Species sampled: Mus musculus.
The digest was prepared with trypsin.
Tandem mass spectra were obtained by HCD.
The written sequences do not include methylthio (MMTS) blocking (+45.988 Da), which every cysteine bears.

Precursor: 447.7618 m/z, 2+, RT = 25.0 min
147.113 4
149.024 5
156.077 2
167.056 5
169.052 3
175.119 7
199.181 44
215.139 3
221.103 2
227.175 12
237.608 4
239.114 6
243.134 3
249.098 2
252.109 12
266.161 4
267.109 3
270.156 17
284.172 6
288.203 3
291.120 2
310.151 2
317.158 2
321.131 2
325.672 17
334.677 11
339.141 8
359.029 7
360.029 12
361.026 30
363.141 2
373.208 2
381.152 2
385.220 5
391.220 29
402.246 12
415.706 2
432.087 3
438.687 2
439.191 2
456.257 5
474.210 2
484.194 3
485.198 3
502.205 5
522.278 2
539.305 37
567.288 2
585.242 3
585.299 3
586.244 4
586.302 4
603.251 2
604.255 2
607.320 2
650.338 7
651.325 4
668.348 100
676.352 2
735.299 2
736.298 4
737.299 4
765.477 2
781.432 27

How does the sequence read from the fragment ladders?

For precursor m/z 447.7618 and charge 2+: neutral mass 893.509 Da.

y fragments, read from the C-terminus, starting with one water and one proton (19.018):
y1 175.119: +156.101 = R
y2 288.203: +113.084 = L/I
y3 402.246: +114.043 = N
y4 539.305: +137.059 = H
y5 668.348: +129.043 = E
y6 781.432: +113.084 = L/I
Remainder from the last y ion to MH+: 113.08 = L/I

We read the b series from the N-terminus, starting from a proton (1.007):
b2 227.175: +226.168 = possibly L/I + L/I
b? 607.320: +380.145 = residues left unassigned
Difference between MH+ less water and the last b ion: 269.19 = possibly L/I + R (order not shown)

Answer: the peptide is IIEHNIR, with calculated mass 893.508 Da. Note that the steps do not separate L from I.

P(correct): 0.99
Annotated peaks:
ion	m/z
y1	175.12
a2	199.18
IE-CO internal	215.14
b2	227.18
EH-CO internal	239.11
IE internal	243.13
EH-H2O internal	249.10
EH internal	267.11
y4++	270.16
y2	288.20
y5-H2O++	325.67
y5++	334.68
EHN-H2O internal	363.14
EHN internal	381.15
y3-NH3	385.22
y6++	391.22
y3	402.25
y4-NH3	522.28
y4	539.31
b5	607.32
y5-H2O	650.34
y5-NH3	651.33
y5	668.35
y6	781.43
Likely co-fragmented peptide: HNSYTCEATHK/3 at m/z 446.18, with y1 147.11, b2 252.11, y2 284.17, b3 339.14, y4 456.26, b4 502.21, y5 585.30, b5 603.25